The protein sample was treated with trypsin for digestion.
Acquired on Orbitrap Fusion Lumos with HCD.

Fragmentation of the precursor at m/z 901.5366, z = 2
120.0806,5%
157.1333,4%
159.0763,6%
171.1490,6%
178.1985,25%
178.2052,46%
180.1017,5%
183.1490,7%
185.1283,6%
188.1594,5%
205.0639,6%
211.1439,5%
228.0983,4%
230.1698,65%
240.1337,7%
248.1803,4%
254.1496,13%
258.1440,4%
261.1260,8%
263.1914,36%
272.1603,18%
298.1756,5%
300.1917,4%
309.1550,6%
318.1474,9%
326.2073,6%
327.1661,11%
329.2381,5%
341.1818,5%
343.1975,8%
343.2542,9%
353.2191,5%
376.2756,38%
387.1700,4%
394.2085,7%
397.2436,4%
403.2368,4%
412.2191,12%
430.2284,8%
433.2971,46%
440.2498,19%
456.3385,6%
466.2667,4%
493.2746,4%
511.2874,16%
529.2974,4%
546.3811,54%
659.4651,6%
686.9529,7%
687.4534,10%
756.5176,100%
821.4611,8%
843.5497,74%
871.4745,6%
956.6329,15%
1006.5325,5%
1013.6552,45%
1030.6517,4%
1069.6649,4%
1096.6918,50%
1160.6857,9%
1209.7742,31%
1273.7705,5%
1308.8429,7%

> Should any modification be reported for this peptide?
Yes, the following: oxidation on M8 and a TMT 6/10/11-plex tag on K16.

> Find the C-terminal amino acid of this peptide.
Lysine, written K.

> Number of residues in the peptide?
It contains 16 residues.

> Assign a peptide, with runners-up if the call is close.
{"SALASVIM[Oxidation]GLSPILGK[TMT6plex]": "99%"}

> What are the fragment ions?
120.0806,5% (unknown)
157.1333,4% (int(AL-CO))
159.0763,6% (b_2)
171.1490,6% (unknown)
178.1985,25% (unknown)
178.2052,46% (unknown)
180.1017,5% (unknown)
183.1490,7% (int(PI-CO))
185.1283,6% (int(AL))
188.1594,5% (unknown)
205.0639,6% (int(M[Oxidation]G))
211.1439,5% (int(PI))
228.0983,4% (unknown)
230.1698,65% (tag ion)
240.1337,7% (int(ASV-H2O))
248.1803,4% (unknown)
254.1496,13% (b_3-H2O)
258.1440,4% (int(ASV))
261.1260,8% (int(IM[Oxidation]))
263.1914,36% (unknown)
272.1603,18% (b_3)
298.1756,5% (int(LSP))
300.1917,4% (int(SVI))
309.1550,6% (unknown)
318.1474,9% (int(IM[Oxidation]G))
326.2073,6% (unknown)
327.1661,11% (unknown)
329.2381,5% (unknown)
341.1818,5% (unknown)
343.1975,8% (b_4)
343.2542,9% (unknown)
353.2191,5% (unknown)
376.2756,38% (y_1)
387.1700,4% (unknown)
394.2085,7% (unknown)
397.2436,4% (unknown)
403.2368,4% (unknown)
412.2191,12% (b_5-H2O)
430.2284,8% (b_5)
433.2971,46% (y_2)
440.2498,19% (unknown)
456.3385,6% (unknown)
466.2667,4% (unknown)
493.2746,4% (unknown)
511.2874,16% (b_6-H2O)
529.2974,4% (b_6)
546.3811,54% (y_3)
659.4651,6% (y_4)
686.9529,7% (unknown)
687.4534,10% (unknown)
756.5176,100% (y_5)
821.4611,8% (unknown)
843.5497,74% (y_6)
871.4745,6% (unknown)
956.6329,15% (y_7)
1006.5325,5% (unknown)
1013.6552,45% (y_8)
1030.6517,4% (unknown)
1069.6649,4% (unknown)
1096.6918,50% (y_9-CH4SO)
1160.6857,9% (y_9)
1209.7742,31% (y_10-CH4SO)
1273.7705,5% (y_10)
1308.8429,7% (y_11-CH4SO)

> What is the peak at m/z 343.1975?
The annotation at m/z 343.1975 is b_4, which stands for the first 4 residues (SALA), charge 1+.

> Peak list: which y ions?
y1, y2, y3, y4, y5, y6, y7, y8, y9 and y10.

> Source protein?
Serine/threonine-protein phosphatase 2A 65 kDa regulatory subunit A alpha isoform (Ppp2r1a, Q76MZ3), residues 343 to 358.